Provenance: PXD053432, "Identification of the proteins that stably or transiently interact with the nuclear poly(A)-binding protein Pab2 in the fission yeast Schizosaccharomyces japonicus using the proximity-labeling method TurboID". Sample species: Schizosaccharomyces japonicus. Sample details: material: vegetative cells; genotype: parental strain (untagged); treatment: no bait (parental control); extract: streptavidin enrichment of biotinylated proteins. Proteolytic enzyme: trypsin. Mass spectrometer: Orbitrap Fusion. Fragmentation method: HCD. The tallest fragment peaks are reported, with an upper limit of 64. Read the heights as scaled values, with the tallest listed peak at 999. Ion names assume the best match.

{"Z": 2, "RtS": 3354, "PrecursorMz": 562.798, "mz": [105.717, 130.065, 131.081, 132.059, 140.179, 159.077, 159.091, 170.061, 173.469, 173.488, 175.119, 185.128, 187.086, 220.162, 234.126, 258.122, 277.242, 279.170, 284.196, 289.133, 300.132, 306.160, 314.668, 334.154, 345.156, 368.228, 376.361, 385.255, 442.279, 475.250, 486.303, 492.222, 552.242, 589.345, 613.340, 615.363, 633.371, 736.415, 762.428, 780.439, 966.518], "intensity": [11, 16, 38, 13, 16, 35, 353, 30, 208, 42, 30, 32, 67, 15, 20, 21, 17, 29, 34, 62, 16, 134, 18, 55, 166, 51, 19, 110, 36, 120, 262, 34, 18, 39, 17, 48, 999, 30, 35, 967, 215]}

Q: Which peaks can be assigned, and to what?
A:
mz,ion
131.08,a2+
159.08,b2+
159.09,Imm-W
175.12,y1+
258.12,internal AW
306.16,internal WF-CO
334.15,internal WF
345.16,b3+
368.23,y3-NH3+
385.26,y3+
475.25,y7-NH3++
486.30,y4+
492.22,b4+
615.36,y5-H2O+
633.37,y5+
762.43,y6-H2O+
780.44,y6+
966.52,y7+

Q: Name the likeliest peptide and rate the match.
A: SAWFFTPLR
Assignment confidence: 99%
Could also be: -

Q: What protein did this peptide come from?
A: 60S ribosomal protein L27 (rpl27b, B6K179), residues 127 to 135; number of other genes with the same peptide: 1.

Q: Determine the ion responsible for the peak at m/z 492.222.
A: m/z: 492.222 | Ion: b4+ | Description: the first 4 residues (SAWF), charge 1+

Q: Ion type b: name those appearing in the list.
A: b2, b3 and b4.

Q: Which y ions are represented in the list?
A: y1, y3, y4, y5, y6 and y7.